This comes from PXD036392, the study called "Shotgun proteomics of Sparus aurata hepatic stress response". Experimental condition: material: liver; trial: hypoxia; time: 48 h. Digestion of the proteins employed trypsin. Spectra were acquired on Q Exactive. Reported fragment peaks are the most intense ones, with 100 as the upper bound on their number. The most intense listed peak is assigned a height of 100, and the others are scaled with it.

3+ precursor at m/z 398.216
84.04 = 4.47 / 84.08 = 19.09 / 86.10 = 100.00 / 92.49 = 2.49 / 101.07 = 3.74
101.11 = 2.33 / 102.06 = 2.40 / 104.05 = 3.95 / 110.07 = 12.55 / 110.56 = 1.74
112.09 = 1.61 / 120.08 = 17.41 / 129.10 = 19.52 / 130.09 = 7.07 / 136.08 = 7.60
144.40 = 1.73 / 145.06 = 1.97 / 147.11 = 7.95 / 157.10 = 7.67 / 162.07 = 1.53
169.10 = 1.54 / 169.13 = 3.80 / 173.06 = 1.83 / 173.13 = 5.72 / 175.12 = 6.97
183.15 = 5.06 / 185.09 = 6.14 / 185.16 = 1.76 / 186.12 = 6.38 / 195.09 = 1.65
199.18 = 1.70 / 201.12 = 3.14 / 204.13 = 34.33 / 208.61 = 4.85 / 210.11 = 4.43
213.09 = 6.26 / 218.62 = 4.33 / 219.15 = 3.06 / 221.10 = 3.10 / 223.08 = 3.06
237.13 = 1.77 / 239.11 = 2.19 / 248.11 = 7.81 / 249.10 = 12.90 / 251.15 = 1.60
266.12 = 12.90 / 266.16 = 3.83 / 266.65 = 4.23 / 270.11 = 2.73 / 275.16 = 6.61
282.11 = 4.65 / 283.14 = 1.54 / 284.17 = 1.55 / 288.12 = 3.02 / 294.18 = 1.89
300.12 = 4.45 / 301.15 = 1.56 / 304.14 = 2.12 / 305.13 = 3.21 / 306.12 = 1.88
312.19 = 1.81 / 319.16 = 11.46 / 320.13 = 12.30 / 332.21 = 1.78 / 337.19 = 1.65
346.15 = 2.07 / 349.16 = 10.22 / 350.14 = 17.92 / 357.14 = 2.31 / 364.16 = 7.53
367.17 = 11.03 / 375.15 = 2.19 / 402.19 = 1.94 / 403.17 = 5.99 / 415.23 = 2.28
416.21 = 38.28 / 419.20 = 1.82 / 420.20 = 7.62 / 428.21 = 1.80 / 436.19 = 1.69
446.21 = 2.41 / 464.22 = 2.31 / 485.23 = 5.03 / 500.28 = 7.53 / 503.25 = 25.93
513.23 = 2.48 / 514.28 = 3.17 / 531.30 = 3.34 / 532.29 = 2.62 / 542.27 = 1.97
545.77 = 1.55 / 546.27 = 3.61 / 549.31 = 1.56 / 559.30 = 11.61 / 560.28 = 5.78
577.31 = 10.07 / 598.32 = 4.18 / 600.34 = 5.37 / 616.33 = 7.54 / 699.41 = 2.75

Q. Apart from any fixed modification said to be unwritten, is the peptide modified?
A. Nope.

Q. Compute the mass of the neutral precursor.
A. Result 1191.626 Da; calc: (m/z − 1.00728) × 3.

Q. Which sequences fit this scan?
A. {"QHTPILSPDGK": "very high"}

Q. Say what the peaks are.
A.
- 147.11: y1 +K
- 204.13: y2 +G
- 319.16: y3 +D
- 416.21: y4 +P
- 208.61: y4(2+)
- 503.25: y5 +S
- 616.33: y6 +L
- 266.12: b2 +QH
- 367.17: b3 +T
- 464.22: b4 +P
- 577.31: b5 +I
- 129.10: y1-18
- 130.09: y1-17
- 186.12: y2-18
- 301.15: y3-18
- 485.23: y5-18
- 598.32: y6-18
- 248.11: b2-18
- 249.10: b2-17
- 349.16: b3-18
- 350.14: b3-17
- 446.21: b4-18
- 559.30: b5-18
- 560.28: b5-17
- 337.19: b6-17(2+)
- 101.07: a1
- 549.31: a5
- 145.06: int. DG-28
- 157.10: int. SP-28
- 173.06: int. DG
- 173.13: int. LS-28
- 185.09: int. SP
- 201.12: int. LS
- 213.09: int. PD
- 221.10: int. HT-18
- 239.11: int. HT
- 270.11: int. PDG
- 282.11: int. SPD-18
- 294.18: int. TPI-18
- 300.12: int. SPD
- 312.19: int. TPI
- 357.14: int. SPDG
- 84.04: imm. Q-17
- 84.08: imm. K-17
- 86.10: imm. L/I
- 101.11: imm. K
- 110.07: imm. H

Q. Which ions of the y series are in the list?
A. y1, y2, y3, y4, y5 and y6.

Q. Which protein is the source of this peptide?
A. Aminomethyltransferase (AMT, A0A671YXI7), residues 351 to 361.